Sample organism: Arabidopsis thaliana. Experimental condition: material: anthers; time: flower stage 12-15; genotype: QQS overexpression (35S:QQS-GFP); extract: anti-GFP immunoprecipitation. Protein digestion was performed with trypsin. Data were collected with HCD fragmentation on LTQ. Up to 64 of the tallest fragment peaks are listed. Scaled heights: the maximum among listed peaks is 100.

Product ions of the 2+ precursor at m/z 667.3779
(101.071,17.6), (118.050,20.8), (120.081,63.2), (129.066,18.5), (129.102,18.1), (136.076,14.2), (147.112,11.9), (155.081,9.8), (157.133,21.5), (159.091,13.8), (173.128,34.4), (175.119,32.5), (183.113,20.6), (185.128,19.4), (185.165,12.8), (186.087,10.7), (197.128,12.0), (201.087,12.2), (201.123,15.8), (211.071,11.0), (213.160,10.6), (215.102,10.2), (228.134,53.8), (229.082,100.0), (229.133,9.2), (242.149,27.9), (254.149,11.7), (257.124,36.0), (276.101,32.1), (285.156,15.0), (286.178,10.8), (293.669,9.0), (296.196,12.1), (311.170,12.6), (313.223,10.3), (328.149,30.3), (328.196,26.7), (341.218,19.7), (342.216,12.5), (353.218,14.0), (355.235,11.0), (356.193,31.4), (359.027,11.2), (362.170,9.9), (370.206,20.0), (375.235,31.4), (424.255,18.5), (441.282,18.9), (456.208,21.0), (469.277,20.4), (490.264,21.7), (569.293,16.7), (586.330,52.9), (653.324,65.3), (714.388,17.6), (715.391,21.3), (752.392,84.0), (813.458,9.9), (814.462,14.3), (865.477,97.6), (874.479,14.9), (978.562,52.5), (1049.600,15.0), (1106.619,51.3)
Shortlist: {"GAVGALLVYDISR": "85%"}
Modifications: none; Chemical formula: C60H100N16O18; Explained intensity: 46%
Peak annotations:
175.119,y1
375.235,y3
490.264,y4
653.324,y5
752.392,y6
865.477,y7
978.562,y8
1049.600,y9
1106.619,y10
129.066,b2
228.134,b3
285.156,b4
356.193,b5
469.277,b6
101.071,a2
328.196,a5
441.282,a6
242.149,GAL internal
341.218,VGAL internal
355.235,GALL internal
136.076,immonium Y